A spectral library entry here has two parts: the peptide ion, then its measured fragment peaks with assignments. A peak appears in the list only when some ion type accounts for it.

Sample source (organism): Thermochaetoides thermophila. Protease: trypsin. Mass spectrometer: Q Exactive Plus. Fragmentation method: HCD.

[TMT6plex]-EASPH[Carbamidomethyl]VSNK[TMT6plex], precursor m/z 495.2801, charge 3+
110.071	11	imm. H
230.170	35	whole tag
264.145	3	internal-PH[Carbamidomethyl]-CO
292.140	5	internal-PH[Carbamidomethyl]
331.217	3	a1
359.212	7	b1
376.275	19	y1
395.705	2	b5-H2O^2
402.255	2	a2
404.710	99	b5^2
430.249	9	b2
435.753	5	y5^2
454.245	11	b6^2
473.289	3	y2-NH3
484.279	17	y6^2
488.755	5	b7-H2O^2
489.280	11	precursor-H2O^3
489.605	9	precursor-NH3^3
490.319	19	y2
497.761	9	b7^2
499.270	16	b3-H2O
517.281	65	b3
527.795	4	y7^2
545.778	3	b8-H2O^2
546.272	2	b8-NH3^2
554.778	4	b8^2
559.342	3	y3-H2O
563.313	3	y8^2
577.350	100	y3
586.337	2	a4
596.324	9	b4-H2O
614.333	11	b4
658.413	3	y4-H2O
676.419	63	y4
780.417	4	a5
808.411	4	b5
870.505	5	y5
967.557	3	y6
Conf.: strong, 90%

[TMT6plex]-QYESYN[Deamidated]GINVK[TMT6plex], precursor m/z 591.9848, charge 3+
102.054	3	imm. E
136.075	43	imm. Y
186.123	9	internal-NV-CO
214.118	3	internal-NV
228.134	5	internal-IN
230.170	29	whole tag
286.139	3	internal-N[Deamidated]GI
336.118	4	internal-YN[Deamidated]G
358.228	16	b1
376.275	100	y1
475.343	44	y2
521.291	16	b2
571.378	3	y3-H2O
572.359	19	y3-NH3
589.386	96	y3
622.338	6	a3
650.334	39	b3
685.441	4	y4-NH3
702.469	8	y4
709.371	7	a4
719.354	23	b4-H2O
737.366	64	b4
759.492	5	y5
857.493	8	y6-NH3
872.433	14	a5
874.520	15	y6
882.420	9	b5-H2O
900.429	35	b5
1015.455	13	b6
1044.484	11	a7
1054.463	3	b7-H2O
1072.476	69	b7
1157.570	4	a8
1167.550	2	b8-H2O
1185.561	7	b8
1299.597	3	b9
Conf.: very strong, 99%